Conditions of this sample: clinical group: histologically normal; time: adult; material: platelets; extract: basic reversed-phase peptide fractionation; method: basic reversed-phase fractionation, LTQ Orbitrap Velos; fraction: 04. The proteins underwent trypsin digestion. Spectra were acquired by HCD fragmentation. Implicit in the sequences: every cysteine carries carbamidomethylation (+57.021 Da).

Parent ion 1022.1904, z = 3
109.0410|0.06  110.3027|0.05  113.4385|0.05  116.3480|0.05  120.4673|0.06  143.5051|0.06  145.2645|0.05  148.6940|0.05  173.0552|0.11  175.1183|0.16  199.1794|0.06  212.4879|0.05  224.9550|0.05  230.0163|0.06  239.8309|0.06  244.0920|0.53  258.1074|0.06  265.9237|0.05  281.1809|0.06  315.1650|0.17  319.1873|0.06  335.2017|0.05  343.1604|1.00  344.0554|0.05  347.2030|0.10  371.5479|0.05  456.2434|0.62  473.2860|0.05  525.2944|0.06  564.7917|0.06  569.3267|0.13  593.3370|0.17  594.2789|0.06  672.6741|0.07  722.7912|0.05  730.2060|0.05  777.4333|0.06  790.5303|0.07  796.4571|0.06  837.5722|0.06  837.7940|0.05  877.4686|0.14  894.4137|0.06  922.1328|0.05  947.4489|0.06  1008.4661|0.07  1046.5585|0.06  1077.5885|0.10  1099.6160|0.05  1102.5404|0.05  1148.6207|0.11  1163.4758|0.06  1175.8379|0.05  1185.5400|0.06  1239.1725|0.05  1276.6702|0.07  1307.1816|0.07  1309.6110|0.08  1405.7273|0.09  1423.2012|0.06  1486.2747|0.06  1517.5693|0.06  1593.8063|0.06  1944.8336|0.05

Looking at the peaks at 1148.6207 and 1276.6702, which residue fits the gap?
Between the peaks lies a gap of 128.0495, matching glutamine (Q), for which the residue mass is 128.0586.

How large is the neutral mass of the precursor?
3063.549 Da, from (m/z − 1.00728) × 3.

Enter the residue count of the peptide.
Number of residues: 27.

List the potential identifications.
[Carbamyl]-EAVLIQAGEYMGQLLEQASLHFFVTAR, 0.99

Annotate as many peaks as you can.
y1 = 175.1183, y3 = 347.2030, y5 = 593.3370, y7 = 877.4686, y9 = 1077.5885, y10 = 1148.6207, y11 = 1276.6702, y12 = 1405.7273, b1 = 173.0552, b2 = 244.0920, b3 = 343.1604, b4 = 456.2434, b5 = 569.3267, a3 = 315.1650, EQ internal = 258.1074

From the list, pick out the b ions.
b1, b2, b3, b4 and b5.